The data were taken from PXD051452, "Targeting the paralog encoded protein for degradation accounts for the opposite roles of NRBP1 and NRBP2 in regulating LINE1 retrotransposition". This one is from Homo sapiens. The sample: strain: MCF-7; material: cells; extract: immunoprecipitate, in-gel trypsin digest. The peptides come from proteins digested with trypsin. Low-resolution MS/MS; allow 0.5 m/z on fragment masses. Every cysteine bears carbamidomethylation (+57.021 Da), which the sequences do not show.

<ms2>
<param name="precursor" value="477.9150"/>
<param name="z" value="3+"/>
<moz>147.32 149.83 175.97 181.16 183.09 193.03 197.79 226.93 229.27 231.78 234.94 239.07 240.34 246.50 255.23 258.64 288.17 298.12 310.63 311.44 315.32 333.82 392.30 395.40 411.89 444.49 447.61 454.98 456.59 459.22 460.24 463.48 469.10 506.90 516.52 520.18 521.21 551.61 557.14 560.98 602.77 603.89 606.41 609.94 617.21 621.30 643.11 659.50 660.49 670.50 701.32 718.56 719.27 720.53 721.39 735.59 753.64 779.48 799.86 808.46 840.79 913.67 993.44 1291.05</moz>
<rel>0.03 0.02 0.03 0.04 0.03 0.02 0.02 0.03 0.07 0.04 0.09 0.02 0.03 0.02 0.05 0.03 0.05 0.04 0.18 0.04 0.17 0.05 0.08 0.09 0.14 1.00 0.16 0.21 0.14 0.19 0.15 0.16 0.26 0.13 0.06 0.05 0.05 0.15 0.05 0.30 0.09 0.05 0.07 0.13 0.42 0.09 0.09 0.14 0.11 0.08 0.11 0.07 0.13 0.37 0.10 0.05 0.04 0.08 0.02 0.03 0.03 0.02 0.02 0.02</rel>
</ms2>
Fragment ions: y5(2+) 310.63; b3 +[+26.0157]-SLA 298.12; b4 +P 395.40; b11(2+) 643.11; y3-NH3 392.30; b8-H2O(2+) 454.98; b10-H2O(2+) 560.98
Proposed sequence: [+26.0157]-SLAPRFDLPDM[+15.9949]K
Confidence: uncertain